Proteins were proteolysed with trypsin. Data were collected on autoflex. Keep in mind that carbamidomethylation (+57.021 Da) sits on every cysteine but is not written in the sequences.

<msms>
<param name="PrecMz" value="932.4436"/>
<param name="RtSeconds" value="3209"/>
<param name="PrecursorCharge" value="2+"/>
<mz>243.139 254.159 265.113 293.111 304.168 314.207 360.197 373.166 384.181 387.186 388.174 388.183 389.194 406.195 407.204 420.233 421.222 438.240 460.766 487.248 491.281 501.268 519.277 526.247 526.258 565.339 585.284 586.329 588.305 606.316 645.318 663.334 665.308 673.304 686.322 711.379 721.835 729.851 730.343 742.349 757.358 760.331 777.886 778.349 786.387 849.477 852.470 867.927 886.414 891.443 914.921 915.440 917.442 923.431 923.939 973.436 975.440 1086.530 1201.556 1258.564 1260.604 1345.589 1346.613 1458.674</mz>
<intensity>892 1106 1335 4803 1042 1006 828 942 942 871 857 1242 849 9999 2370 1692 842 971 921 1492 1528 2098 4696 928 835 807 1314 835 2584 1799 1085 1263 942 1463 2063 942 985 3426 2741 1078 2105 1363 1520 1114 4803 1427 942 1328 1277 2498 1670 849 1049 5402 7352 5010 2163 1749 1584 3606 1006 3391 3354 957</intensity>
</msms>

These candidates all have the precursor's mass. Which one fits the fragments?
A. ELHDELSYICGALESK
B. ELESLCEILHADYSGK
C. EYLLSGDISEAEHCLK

C. The matched b and y ions number 1 for A, 1 for B and 21 for C.

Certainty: 99%
Explained peaks: y3 at 420.23; y5 at 686.32; y6 at 757.36; y7 at 886.41; y8 at 973.44; y9 at 1086.53; y10 at 1201.56; y11 at 1258.56; y12 at 1345.59; y12(2+) at 673.30; y13 at 1458.67; y13(2+) at 729.85; y14(2+) at 786.39; y15(2+) at 867.93; b2 at 293.11; b3 at 406.20; b4 at 519.28; b5 at 606.32; b6 at 663.33; b7 at 778.35; b8 at 891.44; y14-17(2+) at 777.89; b3-18 at 388.18; b4-18 at 501.27; b5-18 at 588.31; b6-18 at 645.32; a2 at 265.11; a4 at 491.28; precursor-18(2+) at 923.43; precursor-17(2+) at 923.94; internal LLS at 314.21